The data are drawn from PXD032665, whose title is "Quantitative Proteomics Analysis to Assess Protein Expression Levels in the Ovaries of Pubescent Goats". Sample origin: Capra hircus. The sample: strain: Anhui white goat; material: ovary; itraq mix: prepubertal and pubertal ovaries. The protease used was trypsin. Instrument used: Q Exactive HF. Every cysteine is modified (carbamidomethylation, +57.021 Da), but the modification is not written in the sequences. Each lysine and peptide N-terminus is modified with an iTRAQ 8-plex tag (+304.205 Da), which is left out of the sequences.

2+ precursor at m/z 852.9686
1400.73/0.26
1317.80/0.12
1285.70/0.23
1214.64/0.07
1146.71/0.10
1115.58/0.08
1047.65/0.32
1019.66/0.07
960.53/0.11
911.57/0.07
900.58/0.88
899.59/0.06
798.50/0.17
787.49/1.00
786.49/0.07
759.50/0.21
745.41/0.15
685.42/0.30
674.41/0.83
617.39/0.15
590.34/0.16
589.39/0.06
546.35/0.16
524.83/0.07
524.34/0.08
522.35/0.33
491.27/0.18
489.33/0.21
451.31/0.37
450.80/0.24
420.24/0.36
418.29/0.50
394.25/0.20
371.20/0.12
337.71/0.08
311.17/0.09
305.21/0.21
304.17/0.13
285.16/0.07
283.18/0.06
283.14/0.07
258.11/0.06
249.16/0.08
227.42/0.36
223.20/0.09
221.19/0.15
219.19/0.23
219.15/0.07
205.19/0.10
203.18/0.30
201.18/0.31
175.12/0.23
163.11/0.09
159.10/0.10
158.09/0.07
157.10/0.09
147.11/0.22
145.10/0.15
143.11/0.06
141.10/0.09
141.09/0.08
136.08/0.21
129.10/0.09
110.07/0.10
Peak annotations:
175.12	y1
745.41	y5
1115.58	y8
1214.64	y9
1285.70	y10
420.24	b1
491.27	b2
590.34	b3
960.53	b6
158.09	y1-NH3
685.42	b4-H2O
136.08	immonium Y
305.21	tag ion
Hits:
* DAVLQELFYFR (0.98)
Formula: C74[13C]7H121N18[15N]O21
Calculated monoisotopic mass: 1703.9190 Da
Mass error: +2.2 ppm
Backbone bonds with an ion: 5 of 10
Precursor neutral mass: 1703.923 Da
Likely interfering peptide: IAGAGILFVGGGIGGTILYAK [z=3] - y1 451.31, b2 489.33, y2 522.35, b3 546.35, b4 617.39, b5 674.41, b6 787.49, y4 798.50, b7 900.58, b8 1047.65, b9 1146.71